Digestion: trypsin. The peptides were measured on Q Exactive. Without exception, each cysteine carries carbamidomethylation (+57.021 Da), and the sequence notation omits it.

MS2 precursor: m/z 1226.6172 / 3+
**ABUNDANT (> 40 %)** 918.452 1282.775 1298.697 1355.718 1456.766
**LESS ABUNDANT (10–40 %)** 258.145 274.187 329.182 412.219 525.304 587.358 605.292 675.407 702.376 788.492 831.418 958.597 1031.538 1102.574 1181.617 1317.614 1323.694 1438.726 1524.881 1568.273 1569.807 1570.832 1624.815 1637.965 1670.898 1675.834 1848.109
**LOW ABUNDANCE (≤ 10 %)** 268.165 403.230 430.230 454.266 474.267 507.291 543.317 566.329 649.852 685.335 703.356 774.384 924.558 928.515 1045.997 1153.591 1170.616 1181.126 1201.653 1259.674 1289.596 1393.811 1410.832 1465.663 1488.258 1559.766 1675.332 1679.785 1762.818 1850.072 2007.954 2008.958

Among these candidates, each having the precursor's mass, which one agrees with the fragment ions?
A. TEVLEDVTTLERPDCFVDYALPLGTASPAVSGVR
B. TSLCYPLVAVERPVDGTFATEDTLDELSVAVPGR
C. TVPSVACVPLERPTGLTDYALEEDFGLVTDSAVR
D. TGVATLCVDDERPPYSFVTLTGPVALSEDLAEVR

The answer is D. b and y ions with a match: 1 for A, 1 for B, 2 for C and 28 for D.

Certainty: firm, 99%
Fragment assignments:
258.145  b3
268.165  int(PVA)
274.187  y2
329.182  b4
403.230  y3
412.219  b5-H2O
430.230  b5
474.267  y4
525.304  b6-H2O
543.317  b6
587.358  y5
649.852  y12++
685.335  b7-H2O
702.376  y6
831.418  y7
918.452  y8
1031.538  y9
1045.997  b19-H2O++
1102.574  y10
1181.126  y22++
1201.653  y11
1298.697  y12
1317.614  b12
1323.694  y24++
1355.718  y13
1438.726  y26++
1456.766  y14
1488.258  y27++
1559.766  y28-NH3++
1568.273  y28++
1624.815  y29++
1670.898  y16
1675.332  y30++
1675.834  y30++ isotope
2007.954  b18
2008.958  b18 isotope
Another precursor seems to contribute: GALFDTPIINQPQVGILGTGIVTK (2+, m/z 1226.70): b6 605.292, y7 675.407, y8 788.492, b9 928.515, y10 958.597, b11 1170.616, y13 1282.775, y14 1410.832, y15 1524.881, y16 1637.965, y18 1848.109